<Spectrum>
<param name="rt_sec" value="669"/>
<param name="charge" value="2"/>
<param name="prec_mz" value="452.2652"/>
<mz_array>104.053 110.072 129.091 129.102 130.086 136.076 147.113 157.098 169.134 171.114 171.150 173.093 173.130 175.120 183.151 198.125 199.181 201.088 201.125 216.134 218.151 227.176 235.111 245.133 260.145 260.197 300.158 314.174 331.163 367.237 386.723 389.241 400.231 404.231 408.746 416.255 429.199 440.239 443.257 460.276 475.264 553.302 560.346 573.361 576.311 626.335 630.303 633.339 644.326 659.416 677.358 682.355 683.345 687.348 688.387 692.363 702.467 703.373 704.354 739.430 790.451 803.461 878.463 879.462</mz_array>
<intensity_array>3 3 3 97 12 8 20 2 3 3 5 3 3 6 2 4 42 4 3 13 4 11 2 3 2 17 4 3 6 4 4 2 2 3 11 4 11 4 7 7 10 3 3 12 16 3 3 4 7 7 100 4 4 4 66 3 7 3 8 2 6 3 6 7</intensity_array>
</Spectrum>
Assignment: SKDLAEIK
Conf.: fairly confident, 90%
PTMs: none | Monoisotopic mass: 902.5073 Da | Precursor mass error: +9.5 ppm | Share of listed intensity explained: 47% | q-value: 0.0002 | Organism: Cellulophaga lytica | Neutral mass: 902.516 Da | Residues whose order the peaks leave open: none
Peak assignments: y1 (147.113) | y2 (260.197) | y3 (389.241) | y4 (460.276) | y5 (573.361) | y6 (688.387) | y7^2+ (408.746) | b2 (216.134) | b3 (331.163) | b6 (644.326) | y1-H2O (129.102) | y1-NH3 (130.086) | y7-NH3^2+ (400.231) | b2-H2O (198.125) | prec-H2O^2+ (443.257) | DLA internal (300.158) | DLAE internal (429.199)

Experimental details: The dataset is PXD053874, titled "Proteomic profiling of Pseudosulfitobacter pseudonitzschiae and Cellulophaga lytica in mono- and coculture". The study's record names Cellulophaga lytica and Pseudosulfitobacter pseudonitzschiae. Sample details: material: cells from agar colonies; medium: RMAR agar (1.2% agar). The digesting enzyme was trypsin. Fragment spectra were generated by HCD and measured on Orbitrap Exploris 480.